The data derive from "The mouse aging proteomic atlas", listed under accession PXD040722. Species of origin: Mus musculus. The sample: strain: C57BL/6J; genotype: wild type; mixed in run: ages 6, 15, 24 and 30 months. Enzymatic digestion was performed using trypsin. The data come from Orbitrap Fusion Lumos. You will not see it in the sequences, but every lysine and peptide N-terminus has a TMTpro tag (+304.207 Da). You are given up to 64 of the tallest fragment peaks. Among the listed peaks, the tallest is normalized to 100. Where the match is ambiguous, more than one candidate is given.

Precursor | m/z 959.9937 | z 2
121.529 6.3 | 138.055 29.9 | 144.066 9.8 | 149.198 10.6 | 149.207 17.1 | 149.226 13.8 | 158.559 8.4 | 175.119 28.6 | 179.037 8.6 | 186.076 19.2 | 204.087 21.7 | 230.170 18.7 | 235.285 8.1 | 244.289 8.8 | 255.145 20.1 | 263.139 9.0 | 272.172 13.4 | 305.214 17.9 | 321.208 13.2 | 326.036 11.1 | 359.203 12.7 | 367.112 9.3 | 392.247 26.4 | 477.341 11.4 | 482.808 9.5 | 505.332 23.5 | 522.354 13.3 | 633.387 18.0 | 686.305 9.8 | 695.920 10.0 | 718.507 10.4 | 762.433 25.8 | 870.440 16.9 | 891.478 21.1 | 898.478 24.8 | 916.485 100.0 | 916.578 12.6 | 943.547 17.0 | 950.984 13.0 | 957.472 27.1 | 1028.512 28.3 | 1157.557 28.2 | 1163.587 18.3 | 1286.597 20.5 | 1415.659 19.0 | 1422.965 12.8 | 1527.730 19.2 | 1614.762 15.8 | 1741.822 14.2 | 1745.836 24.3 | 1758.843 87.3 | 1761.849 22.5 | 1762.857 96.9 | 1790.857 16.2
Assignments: 175.119 (y(1)), 255.145 (y(2)-NH3), 272.172 (y(2)), 305.214 (cleaved tag), 359.203 (y(3)), 392.247 (b(1)), 477.341 (a(2)), 505.332 (b(2)), 633.387 (b(3)), 762.433 (b(4)), 870.440 (y(9)), 891.478 (b(5)), 950.984 (precursor-H2O 2+), 957.472 (y(10)), 1028.512 (y(11)), 1157.557 (y(12)), 1163.587 (b(9)), 1286.597 (y(13)), 1527.730 (y(15))
Putative peptide: SLQEEASGGPQTASPR 99%
Modified residues: only the fixed ones; Mass error: +0.6 ppm; Explained intensity: 35%; Protein: Patatin-like phospholipase domain-containing protein 6 (Pnpla6, Q3TRM4)